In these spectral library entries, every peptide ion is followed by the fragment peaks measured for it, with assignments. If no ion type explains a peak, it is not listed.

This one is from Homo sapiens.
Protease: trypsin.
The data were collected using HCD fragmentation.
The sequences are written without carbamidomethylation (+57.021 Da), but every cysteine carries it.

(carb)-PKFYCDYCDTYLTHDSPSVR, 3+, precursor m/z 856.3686
(120.081 5) imm(F)
(133.043 8) imm(C(cam))
(136.076 52) imm(Y)
(141.066 7) b1
(175.119 24) y1
(239.115 8) internal-TH
(252.134 29) b2-NH3
(253.093 7) internal-HD
(269.161 18) b2
(276.065 19) internal-CD
(283.145 13) internal-FY-CO
(311.139 6) internal-FY
(324.102 9) internal-YC
(359.102 7) internal-CDT-H2O
(377.112 6) internal-CDT
(378.202 5) internal-TYL
(398.219 6) b3-H2O
(399.199 17) y7²⁺
(416.229 10) b3
(439.129 34) internal-YCD
(441.246 6) y4-NH3
(458.272 31) y4
(467.227 8) internal-LTHD
(527.295 4) y5-H2O
(545.305 100) y5
(579.289 6) b4
(638.321 4) y11²⁺
(660.333 35) y6
(797.390 36) y7
(880.420 5) y8-H2O
(898.438 43) y8
(1011.524 21) y9
(1174.579 7) y10
(1390.658 8) y12
(1550.686 6) y13
Reliability: almost certain, 99%

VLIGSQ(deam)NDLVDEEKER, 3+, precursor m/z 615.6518
(145.061 3) internal-GS
(171.114 5) internal-IG
(175.120 10) y1
(185.166 90) a2
(199.182 11) internal-LI-CO
(213.161 66) b2
(217.084 3) internal-SQ(deam)
(227.177 3) internal-LI
(256.095 4) internal-GSQ(deam)-H2O
(258.147 4) internal-EK
(274.105 2) internal-GSQ(deam)
(304.163 5) y2
(343.163 5) internal-NDL
(359.122 2) internal-Q(deam)ND
(388.148 3) internal-GSQ(deam)N
(432.260 11) y3
(446.157 5) internal-SQ(deam)ND
(509.267 5) y8²⁺
(544.934 3) y14³⁺
(561.303 10) y4
(566.782 4) y9²⁺
(623.803 15) y10²⁺
(679.319 7) y11-H2O²⁺
(688.326 12) y11²⁺
(690.346 23) y5
(731.843 24) y12²⁺
(751.349 12) y13-H2O²⁺
(760.354 100) y13²⁺
(787.362 3) y6-H2O
(805.375 56) y6
(807.890 10) y14-H2O²⁺
(808.390 13) y14-NH3²⁺
(816.897 68) y14²⁺
(828.420 2) b8
(873.439 6) y15²⁺
(904.445 50) y7
(1017.528 30) y8
(1132.558 18) y9
(1229.569 3) y10-NH3
(1246.605 15) y10
(1519.705 3) y13
Reliability: almost certain, 99%

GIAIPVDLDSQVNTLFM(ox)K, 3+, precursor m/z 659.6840
(120.081 7) imm(F)
(129.102 7) y1-H2O
(143.118 35) a2
(147.113 6) y1
(157.133 11) internal-IA-CO
(169.133 23) internal-PV-CO
(171.113 40) b2
(185.128 3) internal-IA
(197.128 22) internal-PV
(216.098 2) internal-SQ
(242.149 100) b3
(294.148 17) y2
(312.154 26) internal-PVD
(327.238 19) a4
(355.233 12) b4
(425.241 9) internal-IPVD
(441.216 17) y3
(540.265 19) internal-PVDLD
(554.296 8) y4
(655.345 6) y5
(705.389 9) y6-CH4SO
(769.392 22) y6
(803.398 7) y14-NH3²⁺
(811.909 14) y14²⁺
(812.409 21) y14²⁺ iso1
(868.453 14) y7
(996.507 5) y8
(1083.553 7) y9
(1198.576 7) y10
(1362.685 5) y12-CH4SO
(1426.689 7) y12
Reliability: almost certain, 99%

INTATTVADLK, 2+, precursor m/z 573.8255
(129.103 72) y1-H2O
(130.087 18) y1-NH3
(147.113 37) y1
(173.130 8) internal-TV-CO
(183.114 29) internal-TV-H2O
(200.141 14) a2
(201.124 14) internal-TV
(211.108 26) b2-NH3
(216.099 23) internal-NT
(228.135 77) b2
(260.198 63) y2
(311.174 26) b3-H2O
(329.184 23) b3
(374.217 27) y7²⁺
(375.227 12) y3
(446.263 27) y4
(451.256 17) y9-H2O²⁺
(508.281 25) y10-H2O²⁺
(545.334 15) y5
(646.381 35) y6
(747.429 100) y7
(818.467 50) y8
(901.505 16) y9-H2O
(919.514 97) y9
(1033.565 39) y10
Reliability: almost certain, 99%

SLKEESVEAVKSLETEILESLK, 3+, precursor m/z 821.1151
(129.102 100) y1-H2O
(147.113 18) y1
(173.128 51) a2
(201.087 5) internal-EA
(201.124 14) b2
(300.154 11) internal-VEA
(347.228 17) y3
(387.186 15) internal-KEE
(440.251 5) b4-H2O
(458.261 13) b4
(476.271 9) y4
(589.357 11) y5
(674.338 8) b6
(695.391 6) y12²⁺
(902.453 9) b8
(929.513 16) y17-NH3²⁺
(932.529 15) y8
(973.487 9) b9
(1002.547 11) y18²⁺
(1043.565 5) y9-H2O
(1054.544 6) b10-H2O
(1061.576 16) y9
(1174.664 14) y10
(1243.670 9) y11-H2O
(1261.691 27) y11
(1389.789 14) y12
(1488.857 8) y13
Reliability: almost certain, 99%